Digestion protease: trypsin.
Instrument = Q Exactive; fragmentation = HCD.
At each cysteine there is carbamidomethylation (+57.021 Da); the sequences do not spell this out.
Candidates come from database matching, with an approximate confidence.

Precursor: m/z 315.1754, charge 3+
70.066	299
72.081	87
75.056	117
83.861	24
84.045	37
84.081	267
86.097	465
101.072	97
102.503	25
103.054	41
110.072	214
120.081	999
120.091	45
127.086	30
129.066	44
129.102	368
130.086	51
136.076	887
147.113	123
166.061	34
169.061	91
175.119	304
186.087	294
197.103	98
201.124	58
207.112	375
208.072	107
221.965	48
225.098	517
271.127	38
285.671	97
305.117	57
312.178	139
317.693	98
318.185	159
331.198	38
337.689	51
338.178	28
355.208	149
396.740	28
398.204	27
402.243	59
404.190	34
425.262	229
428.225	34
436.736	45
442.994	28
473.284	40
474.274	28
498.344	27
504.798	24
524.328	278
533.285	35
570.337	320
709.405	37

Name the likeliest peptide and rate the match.
AYGQVLHR
Estimated confidence: 99%
Next best: n/a

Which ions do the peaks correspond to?
175.119 y1; 312.178 y2; 425.262 y3; 524.328 y4; 709.405 y6; 355.208 y6++; 436.736 y7++; 318.185 y5-NH3++; 428.225 y7-NH3++; 207.112 a2; 186.087 internal-GQ; 72.081 imm V; 84.045 imm Q-NH3; 86.097 imm L/I; 101.072 imm Q; 110.072 imm H; 136.076 imm Y

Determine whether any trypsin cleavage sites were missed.
No missed cleavages.

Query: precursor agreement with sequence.
Calculation gives m/z 315.1751, hence an error of +0.9 ppm.